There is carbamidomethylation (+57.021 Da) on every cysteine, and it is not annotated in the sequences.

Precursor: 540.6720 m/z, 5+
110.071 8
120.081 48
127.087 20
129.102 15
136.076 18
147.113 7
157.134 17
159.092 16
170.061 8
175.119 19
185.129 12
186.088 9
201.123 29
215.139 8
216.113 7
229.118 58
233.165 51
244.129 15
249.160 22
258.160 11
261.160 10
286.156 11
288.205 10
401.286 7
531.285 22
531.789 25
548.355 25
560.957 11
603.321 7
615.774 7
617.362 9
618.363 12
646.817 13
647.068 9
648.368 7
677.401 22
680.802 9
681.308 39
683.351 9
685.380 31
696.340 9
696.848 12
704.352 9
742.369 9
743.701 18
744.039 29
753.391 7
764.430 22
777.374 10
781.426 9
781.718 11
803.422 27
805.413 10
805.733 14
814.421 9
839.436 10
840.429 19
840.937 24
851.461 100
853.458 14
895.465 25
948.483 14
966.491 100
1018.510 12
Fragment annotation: immonium H (110.071) | immonium Y (136.076) | immonium W (159.092) | y1 (175.119) | a2 (258.160) | b2 (286.156) | y15+++ (603.321) | y12++ (742.369) | y18+++ (743.701) | y18+++ M+1 (744.039) | y6 (777.374) | y19+++ (781.718) | y20+++ (805.413) | y14++ (840.429) | y14++ M+1 (840.937) | y15-H2O++ (895.465)
Top hit: VWANYEEKPVEEVVHLSEEKER
How sure: 90%
Elemental formula: C120H183N31O40 | Theoretical neutral mass: 2698.3239 Da | Mass error: -0.1 ppm | Share of listed intensity explained: 20% | Bonds covered: 8 of 21 | Observed mass: 2698.324 Da | Order not fixed by the main ion series: V1-W2, Y5-E7, P9-V10, E11-L16, S17-E21

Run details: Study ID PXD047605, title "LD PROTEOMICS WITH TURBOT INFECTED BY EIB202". Organism: Scophthalmus maximus. Recorded for this sample: material: liver lipid droplets; time: 48 hours post-injection; treatment: PBS injection (control). The digesting enzyme was trypsin. Instrument used: Q Exactive HF. Fragmentation used: HCD.